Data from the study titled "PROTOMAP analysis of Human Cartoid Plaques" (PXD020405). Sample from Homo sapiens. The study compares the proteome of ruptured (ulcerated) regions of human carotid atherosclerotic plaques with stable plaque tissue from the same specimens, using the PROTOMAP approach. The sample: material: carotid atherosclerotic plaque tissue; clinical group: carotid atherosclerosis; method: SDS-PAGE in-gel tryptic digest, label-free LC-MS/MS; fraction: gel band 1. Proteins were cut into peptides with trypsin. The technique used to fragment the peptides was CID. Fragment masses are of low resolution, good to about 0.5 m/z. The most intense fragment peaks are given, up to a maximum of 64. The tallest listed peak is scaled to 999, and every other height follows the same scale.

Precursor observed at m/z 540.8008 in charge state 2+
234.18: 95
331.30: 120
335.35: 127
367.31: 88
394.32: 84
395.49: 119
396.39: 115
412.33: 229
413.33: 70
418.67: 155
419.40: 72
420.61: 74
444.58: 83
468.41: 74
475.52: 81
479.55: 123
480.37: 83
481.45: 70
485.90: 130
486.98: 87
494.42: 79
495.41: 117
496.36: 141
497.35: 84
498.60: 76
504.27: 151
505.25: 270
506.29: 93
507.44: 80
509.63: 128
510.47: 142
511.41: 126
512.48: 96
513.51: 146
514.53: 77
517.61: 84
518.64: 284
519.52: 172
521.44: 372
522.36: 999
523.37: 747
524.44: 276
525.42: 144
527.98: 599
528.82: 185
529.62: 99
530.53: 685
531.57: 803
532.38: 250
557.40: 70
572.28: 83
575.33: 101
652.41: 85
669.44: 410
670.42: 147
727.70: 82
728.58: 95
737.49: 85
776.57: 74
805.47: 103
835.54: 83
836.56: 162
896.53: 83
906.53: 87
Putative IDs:
1) [Formyl]-RVQPPAQTR: 70%
Measured neutral mass: 1079.587 Da
Labelled peaks: 335.35 = y6^2, 394.32 = b3-H2O, 412.33 = b3, 413.33 = b3 M+1, 475.52 = y4, 531.57 = parent-H2O^2, 572.28 = y5, 669.44 = y6, 670.42 = y6 M+1, 805.47 = b7, 896.53 = y8, 906.53 = b8